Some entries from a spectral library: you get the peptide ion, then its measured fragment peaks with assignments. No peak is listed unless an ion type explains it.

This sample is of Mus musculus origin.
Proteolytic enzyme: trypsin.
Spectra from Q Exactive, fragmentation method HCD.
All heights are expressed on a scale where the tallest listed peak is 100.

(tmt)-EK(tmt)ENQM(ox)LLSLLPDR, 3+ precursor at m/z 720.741
158.092 : 12 y1-17
175.119 : 100 y1
230.170 : 95 whole tag
273.120 : 7 y2-17
331.218 : 8 a1
359.212 : 14 b1
370.172 : 30 y3-17
387.198 : 24 y3
423.260 : 17 b3^2
480.282 : 22 b4^2
500.283 : 14 y4
544.311 : 44 b5^2
613.367 : 9 y5
617.828 : 16 b6^2
674.375 : 12 b7^2
674.878 : 17 b7^2 isotope
699.410 : 58 p-64^3
700.402 : 40 y6
730.917 : 11 b8^2
813.483 : 16 y7
926.575 : 12 y8
1009.608 : 11 y9-64
ID confidence: 99%

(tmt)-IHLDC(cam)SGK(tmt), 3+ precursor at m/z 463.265
110.072 : 58 immonium H
133.043 : 15 immonium C(cam)
230.170 : 71 whole tag
240.660 : 33 b2^2
315.260 : 28 a1
343.254 : 79 b1
354.716 : 39 b4^2
376.276 : 22 y1
433.297 : 53 y2
452.319 : 19 a2
480.314 : 100 b2
520.329 : 43 y3
680.359 : 17 y4
708.423 : 4 b4
795.385 : 4 y5
ID confidence: 99%